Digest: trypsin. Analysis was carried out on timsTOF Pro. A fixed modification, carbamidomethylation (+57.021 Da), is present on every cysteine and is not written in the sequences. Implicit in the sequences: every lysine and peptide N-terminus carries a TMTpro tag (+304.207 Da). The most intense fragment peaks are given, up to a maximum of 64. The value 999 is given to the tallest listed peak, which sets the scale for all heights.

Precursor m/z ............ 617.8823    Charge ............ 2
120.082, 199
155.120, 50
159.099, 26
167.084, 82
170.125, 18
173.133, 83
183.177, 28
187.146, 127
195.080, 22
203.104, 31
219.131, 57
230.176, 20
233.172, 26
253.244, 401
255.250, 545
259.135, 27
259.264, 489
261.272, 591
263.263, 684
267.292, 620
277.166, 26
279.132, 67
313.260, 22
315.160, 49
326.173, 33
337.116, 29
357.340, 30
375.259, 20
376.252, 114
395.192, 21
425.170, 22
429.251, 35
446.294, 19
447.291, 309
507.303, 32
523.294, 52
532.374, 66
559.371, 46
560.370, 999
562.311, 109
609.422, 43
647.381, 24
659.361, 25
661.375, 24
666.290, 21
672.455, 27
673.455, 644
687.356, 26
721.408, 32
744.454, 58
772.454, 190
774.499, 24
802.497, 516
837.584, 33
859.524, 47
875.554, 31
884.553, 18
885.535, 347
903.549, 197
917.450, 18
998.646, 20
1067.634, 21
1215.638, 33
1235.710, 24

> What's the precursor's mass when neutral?
1233.750 Da, i.e. (m/z − 1.00728) × 2.

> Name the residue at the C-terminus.
L/I (leucine or isoleucine).

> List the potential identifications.
AALLETLSL
Certainty: high

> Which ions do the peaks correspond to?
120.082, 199 none
155.120, 50 none
159.099, 26 none
167.084, 82 none
170.125, 18 none
173.133, 83 none
183.177, 28 none
187.146, 127 none
195.080, 22 none
203.104, 31 none
219.131, 57 y2
230.176, 20 none
233.172, 26 none
253.244, 401 none
255.250, 545 none
259.135, 27 none
259.264, 489 none
261.272, 591 none
263.263, 684 none
267.292, 620 none
277.166, 26 none
279.132, 67 none
313.260, 22 none
315.160, 49 none
326.173, 33 none
337.116, 29 none
357.340, 30 none
375.259, 20 none
376.252, 114 b1
395.192, 21 none
425.170, 22 none
429.251, 35 none
446.294, 19 none
447.291, 309 b2
507.303, 32 none
523.294, 52 none
532.374, 66 a3
559.371, 46 none
560.370, 999 b3
562.311, 109 y5
609.422, 43 none
647.381, 24 none
659.361, 25 none
661.375, 24 none
666.290, 21 none
672.455, 27 none
673.455, 644 b4
687.356, 26 none
721.408, 32 none
744.454, 58 none
772.454, 190 none
774.499, 24 none
802.497, 516 b5
837.584, 33 none
859.524, 47 y8
875.554, 31 a6
884.553, 18 none
885.535, 347 b6-H2O
903.549, 197 b6
917.450, 18 none
998.646, 20 none
1067.634, 21 none
1215.638, 33 none
1235.710, 24 none